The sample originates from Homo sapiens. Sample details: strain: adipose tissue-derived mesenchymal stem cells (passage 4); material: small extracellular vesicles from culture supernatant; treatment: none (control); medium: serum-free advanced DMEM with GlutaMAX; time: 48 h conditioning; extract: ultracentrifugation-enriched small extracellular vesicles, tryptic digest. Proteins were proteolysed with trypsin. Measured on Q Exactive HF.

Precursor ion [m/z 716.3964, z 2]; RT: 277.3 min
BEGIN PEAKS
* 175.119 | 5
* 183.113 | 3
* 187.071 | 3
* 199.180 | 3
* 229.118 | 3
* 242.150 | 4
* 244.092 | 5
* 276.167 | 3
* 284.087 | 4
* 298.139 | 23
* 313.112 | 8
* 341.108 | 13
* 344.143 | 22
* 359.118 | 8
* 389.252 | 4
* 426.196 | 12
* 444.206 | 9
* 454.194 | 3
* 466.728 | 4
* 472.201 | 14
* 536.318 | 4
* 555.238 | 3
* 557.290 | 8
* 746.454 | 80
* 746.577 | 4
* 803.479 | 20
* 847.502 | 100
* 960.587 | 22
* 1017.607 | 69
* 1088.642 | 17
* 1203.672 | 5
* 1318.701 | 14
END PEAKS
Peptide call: LS[Formyl]DAGITPLFLTR, possible or [Formyl]-LSDAGITPLFLTR, unlikely
Same sequence; the site is what is uncertain.
Protein's organism: Homo sapiens
Measured neutral mass: 1430.778 Da
Peak labels for the leading candidate:
175.119: y1
187.071: int DA
229.118: b2
242.150: int AGI
244.092: int DAG
276.167: y2
344.143: b3
359.118: int S[Formyl]DAG
389.252: y3
444.206: a5
454.194: b5-H2O
472.201: b5
536.318: y4
746.454: y6
847.502: y7
960.587: y8
1017.607: y9
1088.642: y10
1203.672: y11
1318.701: y12